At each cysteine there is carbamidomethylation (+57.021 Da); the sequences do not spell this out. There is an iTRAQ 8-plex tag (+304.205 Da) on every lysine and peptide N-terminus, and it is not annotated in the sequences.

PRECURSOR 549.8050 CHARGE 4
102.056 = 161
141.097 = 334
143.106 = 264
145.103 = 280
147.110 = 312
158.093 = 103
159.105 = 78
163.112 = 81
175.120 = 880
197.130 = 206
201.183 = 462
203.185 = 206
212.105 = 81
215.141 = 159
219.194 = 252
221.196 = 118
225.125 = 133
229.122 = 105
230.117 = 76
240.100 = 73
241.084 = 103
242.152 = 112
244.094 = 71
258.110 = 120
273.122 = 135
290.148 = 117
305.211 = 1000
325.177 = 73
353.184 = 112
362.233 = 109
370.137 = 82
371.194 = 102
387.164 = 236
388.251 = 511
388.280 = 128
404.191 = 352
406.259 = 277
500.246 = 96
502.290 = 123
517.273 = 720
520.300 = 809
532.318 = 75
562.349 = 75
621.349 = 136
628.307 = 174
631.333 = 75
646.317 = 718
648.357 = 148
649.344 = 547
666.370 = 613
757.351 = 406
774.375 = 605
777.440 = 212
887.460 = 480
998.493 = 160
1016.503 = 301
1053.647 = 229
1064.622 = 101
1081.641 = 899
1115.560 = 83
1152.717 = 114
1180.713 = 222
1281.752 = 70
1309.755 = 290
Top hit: TNEKVELQELNDR
ID confidence: 0.99
Alternatives: none close
PTMs: only the fixed ones; Monoisotopic mass: 2195.2007 Da; Precursor error: -4.5 ppm; Matched intensity: 68%; Bond coverage: 12 of 12; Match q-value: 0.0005; Measured neutral mass: 2195.191 Da; Residues whose order the peaks leave open: none
Assigned peaks:
- imm. E, 102.056
- y1-17, 158.093
- y1, 175.120
- internal LQ, 242.152
- internal NE, 244.094
- internal QE, 258.110
- y2-17, 273.122
- y2, 290.148
- tag ion, 305.211
- internal ELQ-18, 353.184
- internal ELQ, 371.194
- y3-17, 387.164
- y3, 404.191
- b1, 406.259
- y4-17, 500.246
- b2-18, 502.290
- y4, 517.273
- b2, 520.300
- b4-18^2, 532.318
- internal EK, 562.349
- a3, 621.349
- y5-18, 628.307
- b3-18, 631.333
- y5, 646.317
- b3, 649.344
- y6-17, 757.351
- y6, 774.375
- y7, 887.460
- y8-18, 998.493
- y8, 1016.503
- a4, 1053.647
- b4-17, 1064.622
- b4, 1081.641
- y9, 1115.560
- a5, 1152.717
- b5, 1180.713
- b6, 1309.755

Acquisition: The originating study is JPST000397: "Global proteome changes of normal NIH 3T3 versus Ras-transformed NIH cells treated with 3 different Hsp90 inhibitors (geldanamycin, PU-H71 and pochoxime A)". The analysed material came from Mus musculus. Recorded for this sample: material: cultured fibroblast cells; time: 24 h treatment; medium: DMEM with 10% fetal bovine serum; mixed in run: normal NIH-3T3 and Ras-transformed NIH-3T3 cells treated with vehicle (DMSO), geldanamycin, PU-H71 or pochoxime A. The protease used was trypsin. Data acquired on TripleTOF 5600.